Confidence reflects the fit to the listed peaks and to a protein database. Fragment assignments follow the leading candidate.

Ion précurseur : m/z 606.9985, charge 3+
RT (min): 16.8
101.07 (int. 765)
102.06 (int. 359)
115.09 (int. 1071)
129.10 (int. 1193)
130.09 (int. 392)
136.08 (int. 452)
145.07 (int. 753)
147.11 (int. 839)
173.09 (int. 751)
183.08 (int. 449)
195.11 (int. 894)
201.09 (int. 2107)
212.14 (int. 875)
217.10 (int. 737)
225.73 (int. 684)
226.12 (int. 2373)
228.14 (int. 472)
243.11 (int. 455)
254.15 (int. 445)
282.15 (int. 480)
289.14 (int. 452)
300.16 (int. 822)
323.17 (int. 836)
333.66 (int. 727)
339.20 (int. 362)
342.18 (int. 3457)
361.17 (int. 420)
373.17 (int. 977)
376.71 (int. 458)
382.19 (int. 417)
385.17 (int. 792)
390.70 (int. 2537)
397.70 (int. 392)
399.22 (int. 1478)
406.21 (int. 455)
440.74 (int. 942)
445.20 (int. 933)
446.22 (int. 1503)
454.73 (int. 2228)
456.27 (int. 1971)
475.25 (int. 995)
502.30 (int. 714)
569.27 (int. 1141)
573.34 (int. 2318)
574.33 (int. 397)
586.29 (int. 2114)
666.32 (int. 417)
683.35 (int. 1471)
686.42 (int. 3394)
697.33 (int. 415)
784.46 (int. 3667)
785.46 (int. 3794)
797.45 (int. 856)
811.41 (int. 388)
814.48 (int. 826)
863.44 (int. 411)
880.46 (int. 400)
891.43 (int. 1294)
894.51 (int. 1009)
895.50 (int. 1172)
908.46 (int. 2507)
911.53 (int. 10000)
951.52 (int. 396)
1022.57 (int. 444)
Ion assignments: Q immonium 101.07, E immonium 102.06, y1-H2O+ 129.10, y1-NH3+ 130.09, y1+ 147.11, PP internal 195.11, PQ internal 226.12, ANG internal 243.11, PPQ internal 323.17, b5-NH3++ 333.66, PQL internal 339.20, b5++ 342.18, b6-NH3++ 382.19, b6++ 390.70, b7-NH3++ 446.22, b7++ 454.73, y9++ 456.27, y5+ 502.30, b4-NH3+ 569.27, y6+ 573.34, b4+ 586.29, b5-NH3+ 666.32, b5+ 683.35, y7+ 686.42, y8-NH3+ 797.45, y8+ 814.48, a7+ 880.46, b7-NH3+ 891.43, y9-NH3+ 894.51, b7+ 908.46, y9+ 911.53, y10-NH3+ 1022.57
Rank 1: [Carbamyl]-RKEEPPQPQLANGALK
Est. probability: 0.85
PTMs: carbamylation on the N-terminus
Chemical formula: C78H131N25O25
Mass error: -0.6 ppm
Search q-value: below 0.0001
Source protein: GEL complex subunit OPTI (Rab5if, Q9CQT9)
Stretches of unproven order: R1-E4, N12-L15

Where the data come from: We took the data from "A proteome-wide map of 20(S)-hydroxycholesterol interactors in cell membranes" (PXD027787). The sample analysed here came from Mus musculus. A biotinylated, photoreactive chemoproteomics probe mimicking the osteogenic oxysterol 20(S)-hydroxycholesterol was used to map its protein interactors in membranes of living mouse fibroblasts. Probe pulldowns with competition by 20(S)-hydroxycholesterol and related sterols were quantified by TMT multiplexing or label-free analysis. The sample: strain: NIH3T3; material: cell lysate; extract: biotinylated 20(S)-hydroxycholesterol probe pulldown. Proteins were proteolysed with trypsin. Fragmentation method: HCD.